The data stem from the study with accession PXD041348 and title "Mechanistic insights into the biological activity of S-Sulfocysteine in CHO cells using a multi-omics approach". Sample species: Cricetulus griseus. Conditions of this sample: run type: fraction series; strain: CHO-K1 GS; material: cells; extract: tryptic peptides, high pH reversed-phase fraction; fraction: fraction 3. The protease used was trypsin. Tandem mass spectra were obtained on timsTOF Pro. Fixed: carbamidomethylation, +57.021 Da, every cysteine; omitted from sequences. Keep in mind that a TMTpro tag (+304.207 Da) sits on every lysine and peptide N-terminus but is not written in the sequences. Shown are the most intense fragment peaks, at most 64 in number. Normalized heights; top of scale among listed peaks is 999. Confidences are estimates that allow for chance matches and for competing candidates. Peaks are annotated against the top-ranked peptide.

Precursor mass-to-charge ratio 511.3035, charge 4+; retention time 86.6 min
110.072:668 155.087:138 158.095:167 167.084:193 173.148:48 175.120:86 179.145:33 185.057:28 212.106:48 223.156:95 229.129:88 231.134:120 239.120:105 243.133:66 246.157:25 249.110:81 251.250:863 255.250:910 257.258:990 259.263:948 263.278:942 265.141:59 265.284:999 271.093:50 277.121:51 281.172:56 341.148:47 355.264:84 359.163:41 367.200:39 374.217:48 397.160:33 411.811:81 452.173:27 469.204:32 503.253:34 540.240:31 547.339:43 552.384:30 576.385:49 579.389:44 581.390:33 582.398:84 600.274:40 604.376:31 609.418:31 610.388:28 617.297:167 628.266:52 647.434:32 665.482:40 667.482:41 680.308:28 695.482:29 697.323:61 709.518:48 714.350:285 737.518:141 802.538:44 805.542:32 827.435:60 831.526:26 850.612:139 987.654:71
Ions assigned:
y1 +R 175.120
y2 +A 246.157
y3 +Q 374.217
y4 +E 503.253
y5 +N 617.297
y6 +P 714.350
y7 +L 827.435
b1 +K 737.518
b2 +I 850.612
b3 +H 987.654
y1-17 158.095
y2-17 229.129
y5-17 600.274
y6-17 697.323
a1 709.518
int(PNE) 341.148
int(PNEQ) 469.204
int(PNEQA) 540.240
imm(H) 110.072
Rank 1: KIHIDLPNEQAR
Conf.: 0.99
Mods: only the fixed ones | Monoisotopic mass: 2041.1930 Da | Explained intensity: 22% | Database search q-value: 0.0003 | Observed mass: 2041.185 Da | Residues whose order the peaks leave open: I4-D5